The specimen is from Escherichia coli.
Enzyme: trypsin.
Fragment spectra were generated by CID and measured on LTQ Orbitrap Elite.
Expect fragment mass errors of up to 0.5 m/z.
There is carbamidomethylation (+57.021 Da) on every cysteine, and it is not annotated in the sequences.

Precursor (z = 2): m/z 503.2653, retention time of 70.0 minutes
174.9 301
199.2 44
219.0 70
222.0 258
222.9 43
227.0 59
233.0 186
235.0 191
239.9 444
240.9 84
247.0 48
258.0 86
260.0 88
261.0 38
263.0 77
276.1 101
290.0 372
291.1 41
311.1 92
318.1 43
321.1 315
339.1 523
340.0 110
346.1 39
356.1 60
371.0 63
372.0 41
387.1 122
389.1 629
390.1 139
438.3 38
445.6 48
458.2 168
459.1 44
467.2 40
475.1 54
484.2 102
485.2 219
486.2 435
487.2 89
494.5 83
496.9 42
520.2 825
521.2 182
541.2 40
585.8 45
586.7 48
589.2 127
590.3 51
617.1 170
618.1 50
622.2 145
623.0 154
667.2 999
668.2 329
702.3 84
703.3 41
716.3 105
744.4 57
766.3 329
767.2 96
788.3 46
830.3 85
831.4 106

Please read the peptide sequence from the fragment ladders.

Since the precursor at m/z 503.2653 has charge 2+, its neutral mass is 1004.516 Da.

y-ion series, C-terminus onward, starting at 19.018 (water plus a proton):
y1 174.9: +155.9 = R
y2 290.0: +115.1 = D
y3 389.1: +99.1 = V
y4 520.2: +131.1 = M
y5 667.2: +147.0 = F
y6 766.3: +99.1 = V
Going from the last y ion to the whole peptide (MH+): 239.2 = residues left unassigned

We read the b series from the N-terminus, starting from a proton (1.007):
b(n) 239.9: +238.9 = residues left unassigned
b(n) 339.1: +99.2 = V
b(n) 486.2: +147.1 = F
b(n) 617.1: +130.9 = M
b(n) 716.3: +99.2 = V
b(n) 831.4: +115.1 = D
Step from the final b ion to the whole peptide (MH+ - H2O): 156.1 = R

These steps get as far as <gap 238.9>VFMVDR, leaving the gaps open.

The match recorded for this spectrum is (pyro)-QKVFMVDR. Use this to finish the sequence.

238.9 Da is (pyro)-QK, whose residues add up to 239.127.
The whole peptide comes to 1004.511 Da, against 1004.516 measured.

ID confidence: near certain
Explained peaks: y1 174.9, b2-H2O 222.0, b2 239.9, y2 290.0, a3 311.1, b3-H2O 321.1, b3 339.1, y3-H2O 371.0, y3 389.1, y3 13C 390.1, a4 458.2, b4 486.2, b4 13C 487.2, y4 520.2, y4 13C 521.2, a5 589.2, b5 617.1, b5 13C 618.1, y5 667.2, y5 13C 668.2, b6 716.3, y6 766.3, y6 13C 767.2, b7 831.4